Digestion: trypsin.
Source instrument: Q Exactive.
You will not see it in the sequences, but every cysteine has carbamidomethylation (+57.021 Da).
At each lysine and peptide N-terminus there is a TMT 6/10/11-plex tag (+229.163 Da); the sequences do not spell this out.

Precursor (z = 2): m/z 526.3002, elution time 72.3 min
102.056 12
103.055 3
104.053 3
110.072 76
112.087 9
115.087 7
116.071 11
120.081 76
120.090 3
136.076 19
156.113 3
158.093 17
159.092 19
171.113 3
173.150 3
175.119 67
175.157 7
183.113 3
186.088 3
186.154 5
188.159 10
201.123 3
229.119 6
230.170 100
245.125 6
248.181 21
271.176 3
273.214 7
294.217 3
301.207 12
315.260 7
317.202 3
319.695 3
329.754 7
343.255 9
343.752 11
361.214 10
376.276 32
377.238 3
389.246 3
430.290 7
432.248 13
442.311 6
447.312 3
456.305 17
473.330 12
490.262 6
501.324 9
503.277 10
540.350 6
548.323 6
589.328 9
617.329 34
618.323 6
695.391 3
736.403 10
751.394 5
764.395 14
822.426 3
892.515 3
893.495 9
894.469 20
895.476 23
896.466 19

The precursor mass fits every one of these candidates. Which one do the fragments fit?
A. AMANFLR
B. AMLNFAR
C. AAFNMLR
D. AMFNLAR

Answer: A
Tally of matched b and y ions: 6 for A, 4 for B, 4 for C and 4 for D.

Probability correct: 0.98
Ion assignments:
mz,ion
230.170,tag ion
120.081,immonium F
175.119,y1
617.329,b4
158.093,y1-NH3
764.395,b5
432.248,b2
301.207,b1
736.403,a5
112.087,immonium R-NH3
273.214,a1
751.394,y6
271.176,y2-NH3
104.053,immonium M